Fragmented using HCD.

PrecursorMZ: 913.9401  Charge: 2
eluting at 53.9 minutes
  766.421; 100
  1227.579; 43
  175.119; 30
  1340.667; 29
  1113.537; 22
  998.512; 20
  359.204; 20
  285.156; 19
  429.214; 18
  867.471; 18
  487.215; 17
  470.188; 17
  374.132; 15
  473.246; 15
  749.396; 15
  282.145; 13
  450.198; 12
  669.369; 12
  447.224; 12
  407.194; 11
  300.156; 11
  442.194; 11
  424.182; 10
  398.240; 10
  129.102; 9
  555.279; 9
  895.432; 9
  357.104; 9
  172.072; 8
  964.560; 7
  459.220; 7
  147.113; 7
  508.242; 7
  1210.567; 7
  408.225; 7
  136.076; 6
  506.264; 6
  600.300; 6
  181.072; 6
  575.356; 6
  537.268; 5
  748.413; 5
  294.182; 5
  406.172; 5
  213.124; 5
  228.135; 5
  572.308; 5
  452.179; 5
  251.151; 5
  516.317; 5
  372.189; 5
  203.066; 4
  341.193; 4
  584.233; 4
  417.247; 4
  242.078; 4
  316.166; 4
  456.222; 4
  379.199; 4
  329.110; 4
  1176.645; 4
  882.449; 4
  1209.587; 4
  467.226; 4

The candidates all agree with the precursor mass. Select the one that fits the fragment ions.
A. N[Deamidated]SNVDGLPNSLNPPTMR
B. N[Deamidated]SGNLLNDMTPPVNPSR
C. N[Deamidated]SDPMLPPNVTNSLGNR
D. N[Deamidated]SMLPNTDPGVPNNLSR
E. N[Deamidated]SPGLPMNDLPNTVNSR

B, that is, N[Deamidated]SGNLLNDMTPPVNPSR.

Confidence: 0.95
Annotated peaks: int. GN = 172.072, y1 = 175.119, b2 = 203.066, int. NL = 228.135, b3-18 = 242.078, int. GNL = 285.156, int. PPV = 294.182, y3-18 = 341.193, b4-17 = 357.104, y3 = 359.204, int. SGNL = 372.189, b4 = 374.132, int. GNLL = 398.240, int. PPVN = 408.225, y4-17 = 456.222, a5 = 459.220, b5-17 = 470.188, y4 = 473.246, b5 = 487.215, a6 = 572.308, b6 = 600.300, y6 = 669.369, y7-18 = 748.413, y7-17 = 749.396, y7 = 766.421, y8 = 867.471, y9 = 998.512, y10 = 1113.537, y11 = 1227.579, y12 = 1340.667